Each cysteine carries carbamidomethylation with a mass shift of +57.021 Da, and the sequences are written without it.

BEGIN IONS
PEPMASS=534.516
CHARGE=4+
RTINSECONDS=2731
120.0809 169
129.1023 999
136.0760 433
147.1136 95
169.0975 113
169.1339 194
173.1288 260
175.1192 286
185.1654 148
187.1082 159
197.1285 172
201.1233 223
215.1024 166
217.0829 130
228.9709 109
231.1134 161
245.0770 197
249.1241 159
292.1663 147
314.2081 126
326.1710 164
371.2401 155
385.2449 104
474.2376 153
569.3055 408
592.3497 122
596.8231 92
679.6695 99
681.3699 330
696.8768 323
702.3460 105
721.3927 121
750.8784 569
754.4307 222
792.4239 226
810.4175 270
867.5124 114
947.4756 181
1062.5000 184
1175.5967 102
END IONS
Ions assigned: y1 +R 175.1192, y3 +PV 371.2401, y5 +FY 681.3699, y6 +E 810.4175, y7 +H 947.4756, y7++ 474.2376, y8 +D 1062.5000, y9 +I 1175.5967, y11++ +VE 702.3460, y12++ +P 750.8784, b2 +VD 215.1024, a2 187.1082, int. PVE 326.1710, Imm-F 120.0809, Imm-Y 136.0760
Sequence: VDEYKPVEIDHEFYPVR
Confidence: 99%
PTMs: none
Formula: C99H143N23O30
Share of listed intensity explained: 40%
Backbone bonds with an ion: 10 of 16
Measured neutral mass: 2134.035 Da

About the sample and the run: Sample conditions: organism: Metallosphaera javensis; material: whole cells; treatment: none (host monoculture). The digesting enzyme was trypsin. Mass spectrometer: Orbitrap Exploris 480. Fragmentation method: HCD.